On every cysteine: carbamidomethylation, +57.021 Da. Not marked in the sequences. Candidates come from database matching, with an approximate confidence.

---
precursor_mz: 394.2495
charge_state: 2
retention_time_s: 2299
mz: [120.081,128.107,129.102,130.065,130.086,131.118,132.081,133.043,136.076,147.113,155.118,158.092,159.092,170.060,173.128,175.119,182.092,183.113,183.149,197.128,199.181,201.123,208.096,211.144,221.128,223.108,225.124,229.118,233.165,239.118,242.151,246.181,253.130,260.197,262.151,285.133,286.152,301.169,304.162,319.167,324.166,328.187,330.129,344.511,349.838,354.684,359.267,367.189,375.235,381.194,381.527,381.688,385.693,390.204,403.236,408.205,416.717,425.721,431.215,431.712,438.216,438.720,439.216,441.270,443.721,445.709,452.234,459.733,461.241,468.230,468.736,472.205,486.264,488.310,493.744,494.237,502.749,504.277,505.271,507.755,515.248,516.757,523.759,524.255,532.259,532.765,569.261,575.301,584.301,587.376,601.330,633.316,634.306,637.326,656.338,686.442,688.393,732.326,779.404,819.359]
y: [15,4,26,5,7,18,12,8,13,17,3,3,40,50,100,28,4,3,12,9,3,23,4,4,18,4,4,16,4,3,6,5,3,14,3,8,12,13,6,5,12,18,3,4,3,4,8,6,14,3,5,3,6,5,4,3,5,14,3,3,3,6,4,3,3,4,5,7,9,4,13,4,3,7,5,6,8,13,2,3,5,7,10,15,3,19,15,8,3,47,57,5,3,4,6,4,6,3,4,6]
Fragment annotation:
y1+ +K: 147.113
y2+ +L: 260.197
y3+ +V: 359.267
y4+ +E: 488.310
y5+ +V: 587.376
y6+ +V: 686.442
b2+ +TV: 201.123
y1-H2O+: 129.102
y1-NH3+: 130.086
b2-H2O+: 183.113
a2+: 173.128
int VVE: 328.187
int VEVL: 441.270
Match: TVVEVLK
Match confidence: secure, 99%
Alternatives: n/a
Theoretical neutral mass: 786.4851 Da; Error: -0.8 ppm; Cleavages seen: 6 of 6; Precursor neutral mass: 786.484 Da; Termini: one end was not made by the enzyme; Residues whose order the peaks leave open: none

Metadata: Sample from Dicentrarchus labrax. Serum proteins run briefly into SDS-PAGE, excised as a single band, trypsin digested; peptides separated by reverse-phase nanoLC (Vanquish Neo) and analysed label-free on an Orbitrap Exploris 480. Sample details: material: blood serum. The peptides come from proteins digested with trypsin. Acquisition was done on Orbitrap Exploris 480.